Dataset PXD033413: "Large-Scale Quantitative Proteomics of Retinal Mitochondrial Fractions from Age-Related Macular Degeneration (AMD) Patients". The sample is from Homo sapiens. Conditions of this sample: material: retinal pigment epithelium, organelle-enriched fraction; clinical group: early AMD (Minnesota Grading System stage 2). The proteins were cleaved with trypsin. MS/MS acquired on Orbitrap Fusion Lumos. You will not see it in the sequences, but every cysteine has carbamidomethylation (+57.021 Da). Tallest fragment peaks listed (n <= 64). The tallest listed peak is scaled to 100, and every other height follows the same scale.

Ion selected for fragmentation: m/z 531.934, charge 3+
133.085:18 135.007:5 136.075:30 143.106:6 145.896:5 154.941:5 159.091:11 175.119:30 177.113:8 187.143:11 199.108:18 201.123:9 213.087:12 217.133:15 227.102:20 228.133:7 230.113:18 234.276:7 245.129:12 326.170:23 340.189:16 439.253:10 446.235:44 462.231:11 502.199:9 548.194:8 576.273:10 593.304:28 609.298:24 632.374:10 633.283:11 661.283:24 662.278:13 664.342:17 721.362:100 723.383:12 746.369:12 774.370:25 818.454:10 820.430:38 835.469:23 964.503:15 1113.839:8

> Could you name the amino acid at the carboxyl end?
Residue: arginine (R).

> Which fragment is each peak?
175.119 y1 +R; 446.235 y4 +GVD; 593.304 y5 +F; 664.342 y6 +A; 721.362 y7 +G; 820.430 y8 +V; 548.194 b5; 661.283 b6 +L; 774.370 b7 +I; 576.273 y5-NH3; 633.283 a6; 746.369 a7; 213.087 int(PD); 228.133 int(VGA); 326.170 int(PDL); 439.253 int(PDLI); 136.075 imm Y

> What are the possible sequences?
1. N(+0.98)GYPDLIVGAFGVDR	0.95